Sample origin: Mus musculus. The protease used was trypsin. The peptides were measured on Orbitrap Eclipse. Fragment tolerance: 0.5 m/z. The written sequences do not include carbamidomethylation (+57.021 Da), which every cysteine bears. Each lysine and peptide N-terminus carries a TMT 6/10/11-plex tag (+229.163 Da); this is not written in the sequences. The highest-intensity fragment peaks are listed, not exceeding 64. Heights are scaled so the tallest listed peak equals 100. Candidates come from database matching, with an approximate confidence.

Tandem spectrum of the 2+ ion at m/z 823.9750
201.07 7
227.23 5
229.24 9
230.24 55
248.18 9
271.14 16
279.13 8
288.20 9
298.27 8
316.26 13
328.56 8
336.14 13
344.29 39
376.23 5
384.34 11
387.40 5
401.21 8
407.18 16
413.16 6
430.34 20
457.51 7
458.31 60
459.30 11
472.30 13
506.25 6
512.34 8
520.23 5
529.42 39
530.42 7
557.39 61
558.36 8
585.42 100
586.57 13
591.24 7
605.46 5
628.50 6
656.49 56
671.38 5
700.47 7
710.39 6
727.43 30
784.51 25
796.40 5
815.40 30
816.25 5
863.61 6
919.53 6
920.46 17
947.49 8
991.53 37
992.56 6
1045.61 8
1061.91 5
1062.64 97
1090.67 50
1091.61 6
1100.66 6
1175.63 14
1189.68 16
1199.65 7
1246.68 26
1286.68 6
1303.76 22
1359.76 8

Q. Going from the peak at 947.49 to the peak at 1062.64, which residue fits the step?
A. The distance between the peaks is 115.15, which fits the residue mass of aspartate (D), 115.03.

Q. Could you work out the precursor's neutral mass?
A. 1645.935 Da, from (m/z − 1.00728) × 2.

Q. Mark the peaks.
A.
- 585.42: y5
- 1062.64: b8
- 557.39: b3
- 458.31: b2
- 656.49: b4
- 1090.67: y10
- 344.29: b1
- 529.42: a3
- 991.53: y9
- 815.40: prec-H2O²⁺
- 727.43: b5
- 1246.68: b10
- 784.51: b6
- 1303.76: y12
- 430.34: a2
- 920.46: y8
- 271.14: y2-NH3
- 1189.68: y11
- 1175.63: b9
- 316.26: a1
- 472.30: y4
- 586.57: y5 iso1
- 384.34: y3-NH3
- 459.30: b2 iso1
- 288.20: y2
- 1359.76: b11
- 558.36: b3 iso1
- 1045.61: b8-NH3
- 947.49: b7
- 401.21: y3
- 700.47: y6
- 1091.61: y10 iso1
- 710.39: b5-NH3
- 628.50: a4
- 1286.68: y12-NH3
- 992.56: y9 iso1
- 919.53: a7
- 863.61: y7

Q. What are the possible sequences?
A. {"NNVVAGYDIALLR": "almost certain, 99%"}

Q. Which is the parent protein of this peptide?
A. Chymotrypsin-like elastase family member 1 (Cela1, Q91X79), residues 112 to 124.

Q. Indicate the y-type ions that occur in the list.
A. y2, y3, y4, y5, y6, y7, y8, y9, y10, y11 and y12.

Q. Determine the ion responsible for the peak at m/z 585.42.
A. What appears at m/z 585.42 is y5, namely the last 5 residues (IALLR), charge 1+.